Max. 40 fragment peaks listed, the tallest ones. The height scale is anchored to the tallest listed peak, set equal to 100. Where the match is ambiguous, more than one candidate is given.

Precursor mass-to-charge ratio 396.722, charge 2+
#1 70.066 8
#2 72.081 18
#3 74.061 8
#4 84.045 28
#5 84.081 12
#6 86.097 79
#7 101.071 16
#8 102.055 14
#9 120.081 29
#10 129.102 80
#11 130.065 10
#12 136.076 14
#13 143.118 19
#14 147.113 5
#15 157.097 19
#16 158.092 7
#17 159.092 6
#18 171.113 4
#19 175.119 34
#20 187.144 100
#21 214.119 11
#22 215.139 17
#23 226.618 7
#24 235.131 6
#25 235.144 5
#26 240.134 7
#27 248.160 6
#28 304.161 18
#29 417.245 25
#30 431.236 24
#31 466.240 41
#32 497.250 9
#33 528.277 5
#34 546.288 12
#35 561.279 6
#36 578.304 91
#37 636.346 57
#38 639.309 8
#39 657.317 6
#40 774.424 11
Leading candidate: TLFNAAR [strong]
Modified residues: none | Elemental formula: C35H57N11O10 | Bonds covered: 3 of 6 | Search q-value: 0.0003 | From protein: Glycosyltransferase (NVIE_021770, A0A060HTM1) | Protein's organism: Nitrososphaera viennensis | Precursor neutral mass: 791.429 Da | Stretches of unproven order: T1-L2, N4-A6
Peak labels: 74.06 a1 | 86.10 imm L/I | 120.08 imm F | 158.09 y1-NH3 | 175.12 y1 | 187.14 a2 | 215.14 b2 | 431.24 y4 | 561.28 y5-NH3 | 578.30 y5

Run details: The sample was obtained from Nitrososphaera viennensis EN76. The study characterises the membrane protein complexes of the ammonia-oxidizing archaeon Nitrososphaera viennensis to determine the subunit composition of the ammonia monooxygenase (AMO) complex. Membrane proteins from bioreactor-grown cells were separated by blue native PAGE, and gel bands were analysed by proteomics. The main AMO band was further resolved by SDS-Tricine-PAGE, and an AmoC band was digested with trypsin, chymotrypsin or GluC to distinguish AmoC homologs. Membrane fractions were isolated by ultracentrifugation, solubilised with DDM and separated by 3-12% BN-PAGE or 15% SDS-Tricine-PAGE. Gel bands were reduced, alkylated and digested with trypsin, chymotrypsin or GluC, then desalted on C18 StageTips. Analysis by nanoLC-MS/MS on a Q Exactive HF-X with HCD. The sample: strain: EN76; material: membrane fraction; medium: freshwater medium with ammonium chloride and pyruvate; setting: continuous bioreactor culture; extract: n-dodecyl-beta-D-maltoside solubilised membrane proteins, gel bands. The protein sample was treated with trypsin for digestion. Fragment m/z values are singly charged equivalents where a charge could be assigned, and as recorded otherwise.